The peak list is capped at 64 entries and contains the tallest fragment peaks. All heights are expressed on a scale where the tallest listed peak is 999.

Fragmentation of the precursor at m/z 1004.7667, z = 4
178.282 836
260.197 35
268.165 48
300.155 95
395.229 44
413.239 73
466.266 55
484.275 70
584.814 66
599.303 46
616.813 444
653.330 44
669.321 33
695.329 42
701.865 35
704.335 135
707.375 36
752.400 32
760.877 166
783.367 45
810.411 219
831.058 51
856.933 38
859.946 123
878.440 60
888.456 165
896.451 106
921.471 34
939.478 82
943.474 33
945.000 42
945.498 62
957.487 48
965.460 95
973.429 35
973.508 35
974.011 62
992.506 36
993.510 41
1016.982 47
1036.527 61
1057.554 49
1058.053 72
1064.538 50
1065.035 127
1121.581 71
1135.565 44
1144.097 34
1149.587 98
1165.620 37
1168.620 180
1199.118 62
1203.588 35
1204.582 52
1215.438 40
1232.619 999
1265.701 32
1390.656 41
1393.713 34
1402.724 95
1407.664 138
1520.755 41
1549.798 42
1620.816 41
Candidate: EVALADGSTLTYDALVVGLGSVTAYFGIPGLEENSM(ox)VLK
Confidence: 0.99
Not ruled out: n/a
Monoisotopic mass: 4015.0388 Da
Mass error: -0.3 ppm
Bonds covered: 19 of 38
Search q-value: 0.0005
Source protein: NADH dehydrogenase-like protein YjlD (yjlD, P80861)
Location: 89-127
Taxon: Bacillus subtilis
Stretches of unproven order: E1-A3, G7-L10, T11-A14, G18-L19, G20-S21, V22-A24, G27-I28, G30-L31, N34-V37, L38-K39
What each peak is: 260.197: y2; 707.375: y6; 965.460: y8; 1135.565: y10; 1232.619: y11; 616.813: y11^2; 1402.724: y13; 701.865: y13^2; 1549.798: y14; 856.933: y15^2; 992.506: y18^2; 1064.538: y20^2; 1149.587: y22^2; 1199.118: y23^2; 300.155: b3; 413.239: b4; 484.275: b5; 599.303: b6; 957.487: b10; 1407.664: b14; 1520.755: b15; 1168.620: y11-CH4SO; 584.814: y11-CH4SO^2; 395.229: b4-H2O; 466.266: b5-H2O; 939.478: b10-H2O; 1203.588: b12-H2O; 268.165: internal-GIP

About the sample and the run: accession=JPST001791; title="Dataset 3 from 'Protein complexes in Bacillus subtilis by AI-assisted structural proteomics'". The origin of the sample is Bacillus subtilis subsp. subtilis str. 168. Conditions of this sample: strain: 168; material: cells, soluble proteome; treatment: in-cell crosslinking with DSSO; extract: crosslinked peptides enriched by cation exchange and size exclusion chromatography. Cleavage enzyme: trypsin. Spectra were acquired on Orbitrap Fusion Lumos.